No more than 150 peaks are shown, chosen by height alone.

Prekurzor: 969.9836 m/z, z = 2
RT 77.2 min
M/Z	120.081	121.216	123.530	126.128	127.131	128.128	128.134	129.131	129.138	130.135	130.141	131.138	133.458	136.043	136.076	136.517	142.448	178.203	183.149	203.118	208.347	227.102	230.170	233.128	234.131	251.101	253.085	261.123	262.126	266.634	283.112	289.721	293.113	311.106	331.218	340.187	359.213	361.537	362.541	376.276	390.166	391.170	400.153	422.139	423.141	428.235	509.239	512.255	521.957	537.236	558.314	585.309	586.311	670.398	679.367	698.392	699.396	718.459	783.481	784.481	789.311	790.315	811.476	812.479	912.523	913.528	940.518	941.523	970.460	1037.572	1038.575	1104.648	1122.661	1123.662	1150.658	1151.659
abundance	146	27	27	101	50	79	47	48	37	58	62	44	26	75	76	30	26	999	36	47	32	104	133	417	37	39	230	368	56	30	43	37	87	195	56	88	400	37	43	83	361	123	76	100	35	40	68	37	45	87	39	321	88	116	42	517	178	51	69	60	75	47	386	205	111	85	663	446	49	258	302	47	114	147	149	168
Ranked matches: {"[TMT6plex]-EPELLEPIPYEFM[Dioxidation]A": 0.90}
Molecular formula: C87[13C]4H136N15[15N]O28S | Backbone bonds with an ion: 9 of 13 | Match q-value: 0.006
What each peak is:
immonium F: 120.08
reporter: 126.13
reporter: 127.13
reporter: 128.13
reporter: 128.13
reporter: 129.13
reporter: 129.14
reporter: 130.14
reporter: 130.14
reporter: 131.14
immonium Y: 136.08
int(PE): 227.10
tag ion: 230.17
int(PY-CO): 233.13
int(PY-CO) isotope: 234.13
y2: 253.09
int(PY): 261.12
int(PY) isotope: 262.13
int(FM[Dioxidation]-CO): 283.11
int(YE): 293.11
int(FM[Dioxidation]): 311.11
a1: 331.22
int(PEL): 340.19
b1: 359.21
int(PYE): 390.17
int(PYE) isotope: 391.17
y3: 400.15
int(PYEF): 537.24
b3: 585.31
b3 isotope: 586.31
a4: 670.40
int(PELLEP): 679.37
b4: 698.39
b4 isotope: 699.40
a5: 783.48
a5 isotope: 784.48
y6: 789.31
y6 isotope: 790.32
b5: 811.48
b5 isotope: 812.48
a6: 912.52
a6 isotope: 913.53
b6: 940.52
b6 isotope: 941.52
b7: 1037.57
b7 isotope: 1038.58
a8: 1122.66
a8 isotope: 1123.66
b8: 1150.66
b8 isotope: 1151.66

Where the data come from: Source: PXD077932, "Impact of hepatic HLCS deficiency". This one is from Mus musculus. Sample details: run type: fraction series; material: liver; genotype: Hlcs floxed; time: 24 h fasted; tmt mix: eGFP-injected control and iCre-injected Hlcs liver knockout; fraction: 20. For digestion, trypsin was used. Instrument used: Orbitrap Fusion Lumos. Fragmentation used: HCD.